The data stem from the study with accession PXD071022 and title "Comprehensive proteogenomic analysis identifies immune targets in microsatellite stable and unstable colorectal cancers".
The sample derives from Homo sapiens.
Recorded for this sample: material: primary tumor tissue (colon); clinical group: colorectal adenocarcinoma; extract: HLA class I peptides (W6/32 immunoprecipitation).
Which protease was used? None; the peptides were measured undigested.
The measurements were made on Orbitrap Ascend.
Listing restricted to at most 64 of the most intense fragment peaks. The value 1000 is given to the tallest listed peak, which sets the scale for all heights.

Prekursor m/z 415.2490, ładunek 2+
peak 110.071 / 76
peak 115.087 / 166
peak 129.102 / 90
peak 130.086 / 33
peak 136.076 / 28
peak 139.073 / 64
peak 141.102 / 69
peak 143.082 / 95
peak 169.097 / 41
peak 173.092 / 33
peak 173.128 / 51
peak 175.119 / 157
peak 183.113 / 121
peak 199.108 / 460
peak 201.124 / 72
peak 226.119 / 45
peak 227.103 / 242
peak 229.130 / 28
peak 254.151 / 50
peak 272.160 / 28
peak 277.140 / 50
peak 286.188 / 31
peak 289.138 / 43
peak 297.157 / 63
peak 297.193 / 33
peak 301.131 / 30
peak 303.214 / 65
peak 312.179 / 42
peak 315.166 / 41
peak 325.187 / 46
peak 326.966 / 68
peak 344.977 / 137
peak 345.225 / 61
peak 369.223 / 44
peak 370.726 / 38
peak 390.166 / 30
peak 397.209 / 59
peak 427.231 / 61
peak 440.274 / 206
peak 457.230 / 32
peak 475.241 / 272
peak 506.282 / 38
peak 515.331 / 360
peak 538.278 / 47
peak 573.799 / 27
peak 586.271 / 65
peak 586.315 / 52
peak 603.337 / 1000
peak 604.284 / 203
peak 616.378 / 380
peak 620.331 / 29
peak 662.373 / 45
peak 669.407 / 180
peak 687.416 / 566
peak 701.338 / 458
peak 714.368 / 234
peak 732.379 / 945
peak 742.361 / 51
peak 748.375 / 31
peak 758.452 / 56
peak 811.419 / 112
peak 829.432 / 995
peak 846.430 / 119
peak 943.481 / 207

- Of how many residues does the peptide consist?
  9 residues in total.

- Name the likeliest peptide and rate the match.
  AAATVAVAR - high, 99%

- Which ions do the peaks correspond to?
  115.09 (a2); 143.08 (b2); 175.12 (y1); 229.13 (y2-NH3); 254.15 (internal ATV-H2O); 272.16 (internal ATV); 297.16 (b4-H2O); 315.17 (b4); 345.23 (y3); 370.73 (y8-H2O(2+)); 515.33 (y5); 616.38 (y6); 669.41 (y7-H2O); 687.42 (y7); 758.45 (y8)

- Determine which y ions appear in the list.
  y1, y3, y5, y6, y7 and y8.